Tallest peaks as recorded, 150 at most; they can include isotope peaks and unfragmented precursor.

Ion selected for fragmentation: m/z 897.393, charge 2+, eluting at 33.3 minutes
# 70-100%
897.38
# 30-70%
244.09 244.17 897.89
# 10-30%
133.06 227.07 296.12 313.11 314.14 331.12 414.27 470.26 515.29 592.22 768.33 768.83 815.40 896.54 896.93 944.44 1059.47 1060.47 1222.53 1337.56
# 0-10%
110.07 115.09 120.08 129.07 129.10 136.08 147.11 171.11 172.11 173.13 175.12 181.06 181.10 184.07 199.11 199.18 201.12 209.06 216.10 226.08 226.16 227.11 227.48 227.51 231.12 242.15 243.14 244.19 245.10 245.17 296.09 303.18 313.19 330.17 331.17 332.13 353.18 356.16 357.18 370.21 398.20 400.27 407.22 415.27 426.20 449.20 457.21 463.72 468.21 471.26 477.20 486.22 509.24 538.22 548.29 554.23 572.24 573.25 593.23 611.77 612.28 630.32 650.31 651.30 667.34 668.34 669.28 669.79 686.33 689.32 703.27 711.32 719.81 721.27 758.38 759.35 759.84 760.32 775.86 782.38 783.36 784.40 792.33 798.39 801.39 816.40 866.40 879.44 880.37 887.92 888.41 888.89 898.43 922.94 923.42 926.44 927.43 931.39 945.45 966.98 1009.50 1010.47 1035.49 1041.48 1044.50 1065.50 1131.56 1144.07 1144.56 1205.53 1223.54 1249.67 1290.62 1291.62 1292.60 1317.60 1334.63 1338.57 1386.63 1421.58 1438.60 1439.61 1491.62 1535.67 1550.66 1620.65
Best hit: (pyro)-QFPTDYDEGQDDRPK (0.90)
Formula: C77H108N20O30 | Theoretical neutral mass: 1792.7540 Da | Matched intensity: 55% | Cleavages seen: 13 of 14 | Source protein: Fibrinogen beta chain (FGB, P02676) | Location: 1-15 | Neutral mass: 1792.771 Da
Identified fragments: 120.08: F immonium, 129.10: y1-H2O+, 136.08: Y immonium, 147.11: y1+, 226.16: y2-H2O+, 231.12: a2+, 244.17: y2+, 245.17: y2+ isotope, 296.12: int PTD-H2O, 314.14: int PTD, 356.16: b3+, 400.27: y3+, 457.21: b4+, 463.72: y8-H2O++, 477.20: int PTDY, 515.29: y4+, 554.23: b5-H2O+, 572.24: b5+, 573.25: b5+ isotope, 592.22: int PTDYD, 593.23: int PTDYD isotope, 611.77: y10++, 630.32: y5+, 669.28: y11++, 719.81: y12++, 758.38: y6+, 768.33: y13++, 768.83: y13++ isotope, 815.40: y7+, 816.40: y7+ isotope, 897.38: precursor++, 897.89: precursor++ isotope, 926.44: y8-H2O+, 927.43: y8-NH3+, 944.44: y8+, 945.45: y8+ isotope, 1041.48: y9-H2O+, 1059.47: y9+, 1060.47: y9+ isotope, 1205.53: y10-NH3+, 1222.53: y10+, 1223.54: y10+ isotope, 1337.56: y11+, 1338.57: y11+ isotope, 1421.58: y12-NH3+, 1438.60: y12+, 1439.61: y12+ isotope, 1535.67: y13+

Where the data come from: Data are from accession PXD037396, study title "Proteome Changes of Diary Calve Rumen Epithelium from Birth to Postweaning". This sample is of Bos taurus origin. The sample: strain: Holstein; material: rumen epithelium. Proteins were digested with trypsin. Note that the data were acquired on Q Exactive HF with HCD fragmentation.